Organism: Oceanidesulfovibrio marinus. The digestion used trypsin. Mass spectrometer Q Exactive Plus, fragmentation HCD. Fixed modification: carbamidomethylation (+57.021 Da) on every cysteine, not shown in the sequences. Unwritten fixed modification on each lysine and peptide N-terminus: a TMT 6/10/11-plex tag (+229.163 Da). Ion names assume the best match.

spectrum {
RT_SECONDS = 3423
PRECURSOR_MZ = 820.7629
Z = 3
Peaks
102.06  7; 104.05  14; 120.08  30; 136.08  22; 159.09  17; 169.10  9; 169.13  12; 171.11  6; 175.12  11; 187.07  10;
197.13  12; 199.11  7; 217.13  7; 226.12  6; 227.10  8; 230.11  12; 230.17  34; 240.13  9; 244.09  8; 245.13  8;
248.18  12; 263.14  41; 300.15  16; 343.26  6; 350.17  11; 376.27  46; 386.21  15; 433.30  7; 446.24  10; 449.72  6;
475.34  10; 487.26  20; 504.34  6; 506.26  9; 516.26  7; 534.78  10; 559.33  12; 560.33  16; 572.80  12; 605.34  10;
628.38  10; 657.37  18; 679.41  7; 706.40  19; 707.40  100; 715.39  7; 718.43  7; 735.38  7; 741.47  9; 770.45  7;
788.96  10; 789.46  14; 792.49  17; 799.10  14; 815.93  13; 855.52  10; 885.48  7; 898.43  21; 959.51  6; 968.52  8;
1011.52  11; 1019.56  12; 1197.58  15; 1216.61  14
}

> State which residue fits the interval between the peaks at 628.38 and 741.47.
Observed difference: 113.09. Matching residue: leucine or isoleucine (L/I). Residue mass: 113.08.

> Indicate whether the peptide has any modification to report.
Yes. Modification entry: oxidation on M12.

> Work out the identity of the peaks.
175.12 (y1 +R), 386.21 (y3 +PN), 487.26 (y4 +T), 657.37 (y6 +GI), 770.45 (y7 +I), 885.48 (y8 +D), 343.26 (b1 +L), 628.38 (b4 +VDA), 741.47 (b5 +L), 855.52 (b6 +N), 1216.61 (b9 +MDD), 968.52 (y9-CH4SO), 104.05 (M immonium), 230.17 (intact tag)

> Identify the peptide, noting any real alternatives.
LVDALNMDDLVM[Oxidation]DIGITPNR (98%)

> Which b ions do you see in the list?
b1, b4, b5, b6 and b9.

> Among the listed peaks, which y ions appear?
y1, y3, y4, y6, y7 and y8.